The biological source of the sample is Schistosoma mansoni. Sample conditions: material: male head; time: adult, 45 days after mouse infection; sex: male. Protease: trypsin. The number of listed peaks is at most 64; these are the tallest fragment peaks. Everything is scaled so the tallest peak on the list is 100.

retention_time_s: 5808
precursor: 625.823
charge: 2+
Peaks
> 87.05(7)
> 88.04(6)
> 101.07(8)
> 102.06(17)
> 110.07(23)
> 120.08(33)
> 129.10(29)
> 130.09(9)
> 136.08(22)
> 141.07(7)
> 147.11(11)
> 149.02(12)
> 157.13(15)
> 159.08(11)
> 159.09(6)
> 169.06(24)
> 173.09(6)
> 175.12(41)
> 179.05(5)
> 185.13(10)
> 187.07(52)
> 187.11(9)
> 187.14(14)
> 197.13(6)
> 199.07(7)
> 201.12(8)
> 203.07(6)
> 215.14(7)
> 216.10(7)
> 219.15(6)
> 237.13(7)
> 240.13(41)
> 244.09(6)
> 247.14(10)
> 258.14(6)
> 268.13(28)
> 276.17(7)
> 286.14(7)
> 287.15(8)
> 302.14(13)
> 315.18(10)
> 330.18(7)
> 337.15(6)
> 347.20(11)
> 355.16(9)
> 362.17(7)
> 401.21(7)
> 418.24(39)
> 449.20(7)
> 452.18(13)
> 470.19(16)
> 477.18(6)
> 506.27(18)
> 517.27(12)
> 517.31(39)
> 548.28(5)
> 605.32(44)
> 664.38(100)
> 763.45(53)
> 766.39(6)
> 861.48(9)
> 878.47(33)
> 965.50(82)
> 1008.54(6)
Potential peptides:
1) EGVSDVFVAATR [firm, 99%]
Mods: none; Chemical formula: C54H87N15O19; Calculated monoisotopic mass: 1249.6303 Da; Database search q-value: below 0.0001; Observed mass: 1249.631 Da; Order taken from the database: E1-G2
What each peak is:
y6: 664.38
y9: 965.50
y7: 763.45
b2: 187.07
y1: 175.12
y5: 517.31
y4: 418.24
Imm-F: 120.08
y8: 878.47
b3-H2O: 268.13
b2-H2O: 169.06
a1: 102.06
b5-H2O: 470.19
internal-VSD: 302.14
y3: 347.20
a2: 159.08
internal-VF: 247.14
internal-VS: 187.11
b4-H2O: 355.16
y4-NH3: 401.21
y3-NH3: 330.18
internal-SDVF: 449.20
b3: 286.14
y2: 276.17
internal-DVF: 362.17
internal-VF-CO: 219.15
a3: 258.14
Imm-D: 88.04
internal-AT: 173.09
internal-SD: 203.07